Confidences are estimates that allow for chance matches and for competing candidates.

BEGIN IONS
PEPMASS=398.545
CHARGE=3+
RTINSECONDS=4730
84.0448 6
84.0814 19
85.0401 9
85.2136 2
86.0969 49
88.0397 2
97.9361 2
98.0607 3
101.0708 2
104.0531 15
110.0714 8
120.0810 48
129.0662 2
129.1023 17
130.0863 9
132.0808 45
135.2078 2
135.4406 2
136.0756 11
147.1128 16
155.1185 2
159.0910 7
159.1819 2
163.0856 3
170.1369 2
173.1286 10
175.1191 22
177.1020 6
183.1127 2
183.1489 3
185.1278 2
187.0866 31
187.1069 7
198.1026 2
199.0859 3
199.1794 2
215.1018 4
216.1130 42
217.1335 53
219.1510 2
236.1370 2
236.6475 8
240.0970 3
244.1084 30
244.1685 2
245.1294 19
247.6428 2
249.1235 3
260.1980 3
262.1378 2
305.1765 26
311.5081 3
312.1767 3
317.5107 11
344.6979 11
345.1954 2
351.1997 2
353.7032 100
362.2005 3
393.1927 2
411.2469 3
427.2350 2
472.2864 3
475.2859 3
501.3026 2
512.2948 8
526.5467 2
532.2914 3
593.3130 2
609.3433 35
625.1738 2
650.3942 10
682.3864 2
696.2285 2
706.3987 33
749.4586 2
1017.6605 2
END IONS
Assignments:
175.1191,y1
312.1767,y2
411.2469,y3
512.2948,y4
609.3433,y5
305.1765,y5²⁺
706.3987,y6
353.7032,y6²⁺
427.2350,y7²⁺
317.5107,y8³⁺
244.1084,b2
247.6428,y4-H2O²⁺
344.6979,y6-H2O²⁺
345.1954,y6-NH3²⁺
216.1130,a2
217.1335,internal-PF-CO
245.1294,internal-PF
532.2914,internal-PPTVH
110.0714,immonium H
120.0810,immonium F
159.0910,immonium W
Peptide: GWPFPPTVHR
Chance of being right: 0.99
PTMs: none
Chemical formula: C58H80N16O12
Explained intensity: 57%
Protein: Multifunctional protein CAD (NEMVEDRAFT_v1g189113, A7SF31)
Precursor neutral mass: 1192.613 Da
Order not shown by the fragments: G1-W2

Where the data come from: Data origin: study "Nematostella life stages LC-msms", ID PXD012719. Sample source (organism): Nematostella vectensis. Enzyme used for proteolysis: trypsin. These are HCD spectra acquired on Q Exactive.